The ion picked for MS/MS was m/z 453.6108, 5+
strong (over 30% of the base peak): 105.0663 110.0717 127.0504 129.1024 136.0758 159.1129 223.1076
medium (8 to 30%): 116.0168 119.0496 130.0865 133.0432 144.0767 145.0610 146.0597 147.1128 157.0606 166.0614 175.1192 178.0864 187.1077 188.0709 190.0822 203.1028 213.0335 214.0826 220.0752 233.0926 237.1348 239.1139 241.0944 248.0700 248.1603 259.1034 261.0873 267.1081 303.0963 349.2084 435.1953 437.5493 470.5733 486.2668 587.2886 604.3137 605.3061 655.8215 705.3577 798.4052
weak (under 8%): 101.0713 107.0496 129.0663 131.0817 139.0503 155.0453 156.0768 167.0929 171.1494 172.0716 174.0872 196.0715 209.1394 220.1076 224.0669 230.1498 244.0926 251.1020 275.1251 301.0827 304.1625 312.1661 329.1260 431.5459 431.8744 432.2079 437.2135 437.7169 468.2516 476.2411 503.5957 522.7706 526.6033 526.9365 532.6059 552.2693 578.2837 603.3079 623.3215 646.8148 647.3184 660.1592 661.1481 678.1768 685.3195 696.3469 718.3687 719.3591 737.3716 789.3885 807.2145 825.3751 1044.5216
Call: (cam)-NSYSC(cam)SVVHEGLHNHHTTK
Probability correct: 85%
Mods: carbamidomethylation on the N-terminus and carbamidomethylation on C5 | Molecular formula: C94H142N32O32S | Monoisotopic mass: 2263.0189 Da | Share of listed intensity explained: 60% | Observed mass: 2263.018 Da
Marked peaks: {"110.0717": "imm. H", "129.1024": "y1-H2O", "130.0865": "y1-NH3", "133.0432": "imm. C(cam)", "136.0758": "imm. Y", "144.0767": "a1", "147.1128": "y1", "159.1129": "internal-SV-CO", "172.0716": "b1", "187.1077": "internal-SV", "203.1028": "internal-TT", "209.1394": "internal-VH-CO", "220.0752": "internal-SC(cam)-CO", "223.1076": "internal-SY-CO", "230.1498": "y2-H2O", "233.0926": "internal-SY-H2O", "237.1348": "internal-VH", "239.1139": "internal-HT", "241.0944": "b2-H2O", "248.0700": "internal-SC(cam)", "248.1603": "y2", "251.1020": "internal-SY", "259.1034": "b2", "267.1081": "internal-HE", "275.1251": "internal-HH", "312.1661": "y5++", "349.2084": "y3", "437.2135": "internal-HEGL", "437.5493": "y11+++", "437.7169": "y7++", "468.2516": "y4-H2O", "470.5733": "y12+++", "486.2668": "y4", "503.5957": "y13+++", "522.7706": "y9++", "532.6059": "y14+++", "578.2837": "y10-H2O++", "587.2886": "y10++", "623.3215": "y5", "646.8148": "y11-H2O++", "647.3184": "y11-H2O++ iso1", "655.8215": "y11++", "696.3469": "y12-H2O++", "705.3577": "y12++", "719.3591": "y6-H2O", "737.3716": "y6", "798.4052": "y14++"}

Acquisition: Digestion: trypsin. Note that the data were acquired on Q Exactive HF with HCD fragmentation.